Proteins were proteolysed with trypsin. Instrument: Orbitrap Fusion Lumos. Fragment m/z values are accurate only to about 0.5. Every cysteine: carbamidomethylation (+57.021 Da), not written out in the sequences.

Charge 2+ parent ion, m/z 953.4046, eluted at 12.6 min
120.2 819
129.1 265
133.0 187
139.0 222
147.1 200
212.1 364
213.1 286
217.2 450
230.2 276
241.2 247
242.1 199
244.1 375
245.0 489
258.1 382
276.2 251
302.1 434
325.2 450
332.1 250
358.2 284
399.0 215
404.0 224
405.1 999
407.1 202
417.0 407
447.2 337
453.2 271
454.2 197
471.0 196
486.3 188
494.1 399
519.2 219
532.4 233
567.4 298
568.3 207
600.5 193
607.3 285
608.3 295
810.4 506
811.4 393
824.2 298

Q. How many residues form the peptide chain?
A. Length: 16 residues.

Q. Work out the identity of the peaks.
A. y1 = 147.1, y2 = 276.2, y3 = 407.1, y4 = 494.1, y5 = 608.3, y7 = 824.2, b2 = 258.1, b3 = 405.1, b5 = 607.3, y1-H2O = 129.1, a1 = 133.0, a2 = 230.2, imm F = 120.2

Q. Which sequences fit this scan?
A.
- CPFSDIFNTSENSMEK, probability 0.99

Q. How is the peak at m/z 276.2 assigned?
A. At m/z 276.2: y2, corresponding to the last 2 residues (EK), charge 1+.

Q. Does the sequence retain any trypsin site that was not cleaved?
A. It has none.

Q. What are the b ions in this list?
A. b2, b3 and b5.

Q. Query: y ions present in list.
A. y1, y2, y3, y4, y5 and y7.